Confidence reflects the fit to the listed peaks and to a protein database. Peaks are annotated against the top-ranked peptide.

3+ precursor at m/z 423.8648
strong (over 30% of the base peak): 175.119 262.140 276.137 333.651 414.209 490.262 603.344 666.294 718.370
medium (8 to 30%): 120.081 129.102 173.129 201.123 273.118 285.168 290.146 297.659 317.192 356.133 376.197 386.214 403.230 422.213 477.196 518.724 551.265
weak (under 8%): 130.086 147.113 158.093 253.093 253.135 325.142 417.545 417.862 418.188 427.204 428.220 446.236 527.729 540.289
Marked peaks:
175.119  y1 +R
317.192  y3 +AA
446.236  y4 +E
527.729  y9++
356.133  b6++
477.196  b8++ +LE
158.093  y1-NH3
428.220  y4-H2O
518.724  y9-H2O++
417.862  prec-H2O+++
418.188  prec-NH3+++
Putative peptide: SKEQAELEAAR plus a calcium ion in place of two protons (+37.947 Da), site not determined, very likely
Protein: Plectin (PLEC, Q15149)
Neutral mass: 1268.573 Da

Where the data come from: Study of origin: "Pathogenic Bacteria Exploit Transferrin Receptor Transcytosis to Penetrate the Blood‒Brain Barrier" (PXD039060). The material is from Homo sapiens. Conditions of this sample: strain: HBMEC (human brain microvascular endothelial cells). Protein digestion was performed with trypsin. Spectra were recorded on Q Exactive HF using HCD fragmentation.